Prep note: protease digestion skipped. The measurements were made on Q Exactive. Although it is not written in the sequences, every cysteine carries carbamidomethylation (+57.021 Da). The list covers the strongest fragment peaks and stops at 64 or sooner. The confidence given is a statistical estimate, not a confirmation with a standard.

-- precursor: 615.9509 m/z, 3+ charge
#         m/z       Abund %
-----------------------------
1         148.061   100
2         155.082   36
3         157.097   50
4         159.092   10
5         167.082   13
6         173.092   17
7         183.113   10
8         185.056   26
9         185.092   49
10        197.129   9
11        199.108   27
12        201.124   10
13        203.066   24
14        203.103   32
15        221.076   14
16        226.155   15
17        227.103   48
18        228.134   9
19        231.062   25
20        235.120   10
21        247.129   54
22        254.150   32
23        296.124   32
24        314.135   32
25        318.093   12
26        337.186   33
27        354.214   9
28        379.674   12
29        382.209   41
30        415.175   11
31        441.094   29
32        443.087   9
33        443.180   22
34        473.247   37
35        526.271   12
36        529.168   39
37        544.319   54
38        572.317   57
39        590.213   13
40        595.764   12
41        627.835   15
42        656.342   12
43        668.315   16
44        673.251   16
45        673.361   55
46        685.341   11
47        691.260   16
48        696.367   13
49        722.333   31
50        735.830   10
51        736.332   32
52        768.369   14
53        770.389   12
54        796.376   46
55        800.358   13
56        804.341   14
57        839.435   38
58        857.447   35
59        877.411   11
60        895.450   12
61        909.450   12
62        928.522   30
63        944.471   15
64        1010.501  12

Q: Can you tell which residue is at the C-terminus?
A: It is glutamate (E).

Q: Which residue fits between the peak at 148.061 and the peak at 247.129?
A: The match is valine (V): gap 99.068, residue mass 99.068.

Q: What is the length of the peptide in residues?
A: 16 residues long.

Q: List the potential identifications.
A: {"SPEEM[Oxidation]TIYNHPGVQVE": "99%"}

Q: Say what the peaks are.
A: 148.061 y1, 247.129 y2, 185.092 b2, 314.135 b3, 443.180 b4, 590.213 b5, 691.260 b6, 804.341 b7, 736.332 b13 2+, 800.358 b14 2+, 167.082 b2-H2O, 296.124 b3-H2O, 673.251 b6-H2O, 157.097 a2, 254.150 internal PGV, 382.209 internal PGVQ, 415.175 internal YNH

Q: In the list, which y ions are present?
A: y1 and y2.